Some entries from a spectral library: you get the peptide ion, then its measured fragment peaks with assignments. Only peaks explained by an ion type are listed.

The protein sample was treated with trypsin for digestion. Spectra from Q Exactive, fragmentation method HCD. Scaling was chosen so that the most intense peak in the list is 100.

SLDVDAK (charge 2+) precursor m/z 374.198
60.045:9 a1+,
72.082:9 Imm-V,
84.081:5 Imm-K-NH3,
86.097:49 Imm-L/I,
129.102:13 y1-H2O+,
130.086:3 y1-NH3+,
147.113:12 y1+,
173.128:100 a2+,
183.113:3 b2-H2O+,
187.108:5 DV-CO internal,
200.139:3 y2-H2O+,
201.123:14 b2+,
215.104:5 DV internal,
218.150:26 y2+,
316.148:5 b3+,
330.128:11 DVD internal,
333.177:10 y3+,
401.165:3 DVDA internal,
432.247:8 y4+,
530.245:1 b5+,
547.272:40 y5+,
660.351:2 y6+
Confidence: high

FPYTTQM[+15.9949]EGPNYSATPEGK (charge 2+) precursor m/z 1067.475
204.134:19 y2+,
217.133:9 a2+,
227.102:4 PE internal,
233.128:2 PY-CO internal,
245.128:13 b2+,
261.123:3 PY internal,
284.123:4 EGP internal,
333.177:2 y3+,
344.160:4 PYT-H2O internal,
362.170:4 PYT internal,
408.191:10 b3+,
412.219:7 y4-H2O+,
430.229:100 y4+,
491.228:4 b4-H2O+,
509.239:9 b4+,
513.266:2 y5-H2O+,
531.277:22 y5+,
591.280:2 PYTTQ internal,
592.276:4 b5-H2O+,
602.313:9 y6+,
610.286:4 b5+,
689.346:16 y7+,
720.334:3 b6-H2O+,
738.344:7 b6+,
821.381:2 b7-CH4SO+,
852.407:6 y8+,
867.361:3 b7-H2O+,
885.381:5 b7+,
950.421:2 b8-CH4SO+,
961.940:3 y18-CH4SO++,
984.941:2 y18-H2O++,
993.942:9 y18++,
1014.424:11 b8+,
1035.476:31 parent-CH4SO++,
1058.470:13 parent-H2O++,
1063.504:11 y10+,
1071.443:6 b9+,
1120.526:22 y11+,
1249.568:10 y12+,
1282.539:3 b11+,
1332.610:6 y13-CH4SO+,
1396.604:9 y13+,
1445.609:4 b12+,
1507.633:3 y14-NH3+,
1524.662:5 y14+,
1561.709:4 y15-CH4SO+,
1603.666:4 b14+,
1625.715:8 y15+,
1640.725:3 b15-CH4SO+,
1662.766:3 y16-CH4SO+,
1686.712:6 b15-H2O+,
1704.722:11 b15+,
1726.764:9 y16+,
1889.816:5 y17+
Confidence: high